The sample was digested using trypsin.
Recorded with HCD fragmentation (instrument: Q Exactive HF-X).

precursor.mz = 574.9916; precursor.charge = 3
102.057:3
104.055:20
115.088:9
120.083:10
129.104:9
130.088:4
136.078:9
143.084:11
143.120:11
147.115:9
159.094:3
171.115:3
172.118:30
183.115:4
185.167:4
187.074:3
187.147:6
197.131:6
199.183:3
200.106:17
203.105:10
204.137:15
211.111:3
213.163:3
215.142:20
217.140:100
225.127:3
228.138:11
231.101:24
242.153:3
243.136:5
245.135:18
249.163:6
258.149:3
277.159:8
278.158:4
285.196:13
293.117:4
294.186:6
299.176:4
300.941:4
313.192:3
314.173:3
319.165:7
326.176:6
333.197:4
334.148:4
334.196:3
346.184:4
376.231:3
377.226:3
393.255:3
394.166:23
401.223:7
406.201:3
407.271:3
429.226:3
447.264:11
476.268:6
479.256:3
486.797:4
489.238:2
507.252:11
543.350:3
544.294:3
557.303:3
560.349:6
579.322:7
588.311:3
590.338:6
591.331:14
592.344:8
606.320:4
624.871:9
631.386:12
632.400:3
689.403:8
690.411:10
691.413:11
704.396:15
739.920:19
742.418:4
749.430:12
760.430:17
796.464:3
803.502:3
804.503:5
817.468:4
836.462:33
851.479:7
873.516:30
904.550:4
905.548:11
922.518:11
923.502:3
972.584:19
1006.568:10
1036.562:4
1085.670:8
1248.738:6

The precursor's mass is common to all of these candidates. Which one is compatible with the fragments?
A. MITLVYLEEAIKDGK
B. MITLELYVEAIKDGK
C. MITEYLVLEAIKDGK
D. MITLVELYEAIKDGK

Answer: C (MITEYLVLEAIKDGK).

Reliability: 99%
Peak assignments:
* 147.115 = y1+
* 204.137 = y2+
* 319.165 = y3+
* 447.264 = y4+
* 560.349 = y5+
* 631.386 = y6+
* 760.430 = y7+
* 873.516 = y8+
* 972.584 = y9+
* 486.797 = y9++
* 1085.670 = y10+
* 1248.738 = y11+
* 624.871 = y11++
* 739.920 = y13++
* 796.464 = y14++
* 245.135 = b2+
* 346.184 = b3+
* 129.104 = y1-H2O+
* 130.088 = y1-NH3+
* 742.418 = y7-H2O+
* 217.140 = a2+
* 314.173 = int(LEA)
* 376.231 = int(YLV)
* 394.166 = int(TEY)
* 406.201 = int(EYL)
* 507.252 = int(ITEY)
* 102.057 = immonium E
* 104.055 = immonium M
* 136.078 = immonium Y